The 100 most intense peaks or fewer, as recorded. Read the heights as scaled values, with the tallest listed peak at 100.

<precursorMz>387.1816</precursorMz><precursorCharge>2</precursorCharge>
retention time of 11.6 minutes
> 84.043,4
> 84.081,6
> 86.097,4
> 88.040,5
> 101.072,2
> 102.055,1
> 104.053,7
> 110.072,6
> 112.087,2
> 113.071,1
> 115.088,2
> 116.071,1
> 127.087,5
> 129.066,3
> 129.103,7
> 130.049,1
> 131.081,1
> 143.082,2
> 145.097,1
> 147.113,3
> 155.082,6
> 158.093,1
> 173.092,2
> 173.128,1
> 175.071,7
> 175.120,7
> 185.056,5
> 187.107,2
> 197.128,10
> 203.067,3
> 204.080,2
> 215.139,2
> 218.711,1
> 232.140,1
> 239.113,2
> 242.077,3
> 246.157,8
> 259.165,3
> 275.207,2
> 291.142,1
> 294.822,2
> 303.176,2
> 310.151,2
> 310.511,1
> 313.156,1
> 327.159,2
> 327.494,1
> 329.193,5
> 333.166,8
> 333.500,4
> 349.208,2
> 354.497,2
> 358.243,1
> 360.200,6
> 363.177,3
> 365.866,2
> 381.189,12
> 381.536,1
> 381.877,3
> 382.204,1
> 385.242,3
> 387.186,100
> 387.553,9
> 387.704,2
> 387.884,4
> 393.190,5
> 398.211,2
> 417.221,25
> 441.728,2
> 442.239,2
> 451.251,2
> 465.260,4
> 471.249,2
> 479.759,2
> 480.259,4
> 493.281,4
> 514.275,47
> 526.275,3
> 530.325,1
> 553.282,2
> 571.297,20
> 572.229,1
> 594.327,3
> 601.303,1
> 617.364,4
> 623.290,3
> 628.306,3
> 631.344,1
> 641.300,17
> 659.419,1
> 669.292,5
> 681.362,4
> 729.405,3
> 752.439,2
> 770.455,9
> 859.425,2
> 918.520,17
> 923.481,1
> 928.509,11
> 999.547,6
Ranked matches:
* DSGPGGAGR	99%
Elemental formula: C29H48N12O13
Mass error: +2.9 ppm
Matched intensity: 28%
Measured neutral mass: 772.349 Da
Stretches of unproven order: D1-S2
Annotated peaks:
mz,ion
88.040,a_1
112.087,Imm-R-NH3
158.093,y_1-NH3
175.071,a_2
175.120,y_1
185.056,b_2-H2O
203.067,b_2
232.140,y_2
242.077,b_3-H2O
303.176,y_3
360.200,y_4
417.221,y_5
514.275,y_6
571.297,y_7
641.300,y_8-NH3

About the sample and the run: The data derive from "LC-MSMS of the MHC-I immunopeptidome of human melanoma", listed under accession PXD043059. The sample derives from Homo sapiens. Sample details: extract: MHC class I immunoprecipitated peptides. Undigested sample; no protease applied. Instrument for these spectra: orbitrap.